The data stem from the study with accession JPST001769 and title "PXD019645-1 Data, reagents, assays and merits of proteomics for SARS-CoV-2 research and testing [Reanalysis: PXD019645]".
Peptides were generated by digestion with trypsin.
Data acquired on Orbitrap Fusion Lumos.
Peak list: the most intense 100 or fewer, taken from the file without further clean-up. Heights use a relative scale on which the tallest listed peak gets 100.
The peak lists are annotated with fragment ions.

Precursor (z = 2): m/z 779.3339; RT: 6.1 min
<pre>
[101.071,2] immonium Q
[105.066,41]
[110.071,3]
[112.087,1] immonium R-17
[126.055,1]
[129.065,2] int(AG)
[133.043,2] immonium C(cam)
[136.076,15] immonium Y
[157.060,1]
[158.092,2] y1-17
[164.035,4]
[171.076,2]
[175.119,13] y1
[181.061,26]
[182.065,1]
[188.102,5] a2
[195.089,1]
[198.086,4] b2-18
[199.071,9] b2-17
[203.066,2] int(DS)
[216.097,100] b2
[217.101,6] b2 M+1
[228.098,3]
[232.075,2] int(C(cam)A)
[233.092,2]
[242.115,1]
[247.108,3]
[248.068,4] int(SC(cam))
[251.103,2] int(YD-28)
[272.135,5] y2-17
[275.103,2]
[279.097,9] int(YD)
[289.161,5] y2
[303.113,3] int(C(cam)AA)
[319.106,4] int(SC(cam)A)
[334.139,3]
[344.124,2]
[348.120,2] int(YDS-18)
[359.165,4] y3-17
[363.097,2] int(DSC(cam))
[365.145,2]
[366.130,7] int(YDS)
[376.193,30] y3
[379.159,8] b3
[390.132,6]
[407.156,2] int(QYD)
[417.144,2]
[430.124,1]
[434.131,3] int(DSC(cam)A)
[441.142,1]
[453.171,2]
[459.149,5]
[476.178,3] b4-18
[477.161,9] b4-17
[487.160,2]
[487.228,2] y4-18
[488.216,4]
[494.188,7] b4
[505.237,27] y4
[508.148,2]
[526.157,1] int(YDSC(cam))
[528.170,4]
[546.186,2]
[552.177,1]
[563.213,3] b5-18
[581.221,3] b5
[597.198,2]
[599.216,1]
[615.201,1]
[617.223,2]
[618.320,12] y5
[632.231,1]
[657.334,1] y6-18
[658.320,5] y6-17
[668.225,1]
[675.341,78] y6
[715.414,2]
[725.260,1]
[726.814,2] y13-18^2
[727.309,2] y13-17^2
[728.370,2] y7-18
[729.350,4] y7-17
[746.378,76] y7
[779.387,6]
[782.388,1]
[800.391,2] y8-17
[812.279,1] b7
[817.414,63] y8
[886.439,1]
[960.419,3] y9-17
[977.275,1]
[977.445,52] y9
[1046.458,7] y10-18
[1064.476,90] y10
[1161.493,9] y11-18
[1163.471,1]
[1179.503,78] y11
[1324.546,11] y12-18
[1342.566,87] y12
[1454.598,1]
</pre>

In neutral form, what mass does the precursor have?
Applying (m/z − 1.00728) × 2 yields 1556.653 Da.

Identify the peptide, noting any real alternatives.
SQYDSC(cam)AAGLESNR
Match probability: 0.99

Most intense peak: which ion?
The peak at m/z 216.097 comes from b2, that is, the first 2 residues (SQ), charge 1+.